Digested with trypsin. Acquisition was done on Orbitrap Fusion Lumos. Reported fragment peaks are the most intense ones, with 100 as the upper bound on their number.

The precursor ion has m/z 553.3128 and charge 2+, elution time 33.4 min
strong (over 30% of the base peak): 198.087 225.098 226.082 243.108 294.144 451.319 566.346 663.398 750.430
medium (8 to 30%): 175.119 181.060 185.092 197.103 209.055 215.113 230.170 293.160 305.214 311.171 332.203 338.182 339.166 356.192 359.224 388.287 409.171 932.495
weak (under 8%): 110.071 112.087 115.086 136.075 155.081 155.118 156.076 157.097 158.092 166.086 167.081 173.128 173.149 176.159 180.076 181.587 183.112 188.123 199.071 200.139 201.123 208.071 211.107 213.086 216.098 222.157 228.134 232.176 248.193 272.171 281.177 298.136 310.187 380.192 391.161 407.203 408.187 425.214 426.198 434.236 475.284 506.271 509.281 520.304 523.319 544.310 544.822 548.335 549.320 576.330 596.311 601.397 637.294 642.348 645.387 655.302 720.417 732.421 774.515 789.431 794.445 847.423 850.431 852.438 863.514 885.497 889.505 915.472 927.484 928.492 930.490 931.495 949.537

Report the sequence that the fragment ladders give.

Neutral precursor mass: 1104.611 Da, from m/z 553.3128 at charge 2+.

The y series is read from the C-terminus and starts from water plus a proton (19.018):
y1 451.319: +432.301 = K(+304.21)
y2 566.346: +115.027 = D
y3 663.398: +97.052 = P
y4 750.430: +87.032 = S
y5 863.514: +113.084 = L/I
From the last y ion to the intact peptide (MH+): 242.10 = possibly N + Q (order not shown)

Start at 1.007 (a proton) and follow the b series from the N-terminus:
b2 243.108: +242.101 = possibly N + Q (order not shown)
b3 356.192: +113.084 = L/I
b? 655.302: +299.110 = a stretch of undetermined residues
From the last b ion to the whole peptide (MH+, less water): 432.31 = K(+304.21)

These singly charged ions give only part of the sequence: (242.101 Da)LSPDK(tmtpro). Leu and Ile weigh the same, so both are written L.

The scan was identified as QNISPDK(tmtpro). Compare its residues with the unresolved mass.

- QN: calculated 242.102, observed 242.101
Calculated mass 1104.610 Da; observed 1104.611 Da.

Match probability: 99%
Marked peaks: 451.319 y1 +K(tmtpro) | 566.346 y2 +D | 663.398 y3 +P | 750.430 y4 +S | 863.514 y5 +I | 243.108 b2 +QN | 356.192 b3 +I | 655.302 b6 +SPD | 548.335 y2-H2O | 549.320 y2-NH3 | 645.387 y3-H2O | 732.421 y4-H2O | 225.098 b2-H2O | 226.082 b2-NH3 | 338.182 b3-H2O | 339.166 b3-NH3 | 425.214 b4-H2O | 426.198 b4-NH3 | 637.294 b6-H2O | 215.113 a2 | 544.310 precursor-H2O++ | 157.097 int. SP-CO | 167.081 int. SP-H2O | 173.128 int. IS-CO | 183.112 int. IS-H2O | 185.092 int. SP | 200.139 int. NI-CO | 201.123 int. IS | 213.086 int. PD | 228.134 int. NI | 305.214 tag ion